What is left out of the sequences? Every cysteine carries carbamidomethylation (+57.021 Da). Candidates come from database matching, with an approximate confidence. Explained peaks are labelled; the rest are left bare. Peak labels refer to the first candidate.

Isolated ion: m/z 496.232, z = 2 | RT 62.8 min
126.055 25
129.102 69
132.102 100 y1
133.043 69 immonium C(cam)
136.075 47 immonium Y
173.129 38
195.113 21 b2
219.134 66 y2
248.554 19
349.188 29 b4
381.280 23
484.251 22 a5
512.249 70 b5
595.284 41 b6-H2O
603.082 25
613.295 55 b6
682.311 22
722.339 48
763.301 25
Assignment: PPPGYTCSI (prob. 99%)
Elemental formula: C44H66N10O14S
Explained intensity: 64%
Bond coverage: 6 of 8
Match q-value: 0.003
Cleavage: one end was not made by the enzyme
Stretches of unproven order: P3-G4

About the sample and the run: Organisms in this study: Physcomitrium patens and Arabidopsis thaliana. The digest was prepared with trypsin. Instrument of acquisition: Q Exactive.